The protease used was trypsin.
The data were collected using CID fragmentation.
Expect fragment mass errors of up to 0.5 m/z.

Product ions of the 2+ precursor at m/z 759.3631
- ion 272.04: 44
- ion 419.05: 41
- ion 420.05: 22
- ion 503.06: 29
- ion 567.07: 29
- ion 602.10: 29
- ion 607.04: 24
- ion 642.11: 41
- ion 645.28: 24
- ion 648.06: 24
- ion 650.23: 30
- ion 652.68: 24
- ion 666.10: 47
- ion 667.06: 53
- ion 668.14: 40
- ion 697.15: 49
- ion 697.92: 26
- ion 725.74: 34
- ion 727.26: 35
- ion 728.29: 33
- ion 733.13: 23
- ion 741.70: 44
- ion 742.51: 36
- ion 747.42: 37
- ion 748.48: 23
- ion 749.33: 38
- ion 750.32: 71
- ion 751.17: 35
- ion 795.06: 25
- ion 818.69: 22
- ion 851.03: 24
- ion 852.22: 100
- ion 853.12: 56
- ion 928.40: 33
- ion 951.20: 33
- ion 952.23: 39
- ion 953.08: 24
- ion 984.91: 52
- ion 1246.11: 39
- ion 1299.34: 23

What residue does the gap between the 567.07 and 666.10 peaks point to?
Subtraction gives 99.03, which matches the residue mass of valine (V) (99.07).

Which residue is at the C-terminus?
Arginine, i.e. R.

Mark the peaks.
272.04 → y2
419.05 → y3
667.06 → y5
795.06 → y6
852.22 → y7
951.20 → y8
1299.34 → y12
567.07 → b6
666.10 → b7
952.23 → b10
648.06 → b7-H2O
650.23 → y12++ or y5-NH3
750.32 → p-H2O++
853.12 → y7 isotope
953.08 → b10 isotope

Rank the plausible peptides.
AM(ox)AGGYVGQTFFPR
Chance of being right: 0.99
Not ruled out: none

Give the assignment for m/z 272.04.
The ion observed at m/z 272.04 is y2. It represents the last 2 residues (PR), charge 1+.

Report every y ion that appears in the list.
y2, y3, y5, y6, y7, y8 and y12.

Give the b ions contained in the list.
b6, b7 and b10.

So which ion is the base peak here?
m/z 852.22 is due to y7, that is, the last 7 residues (GQTFFPR), charge 1+.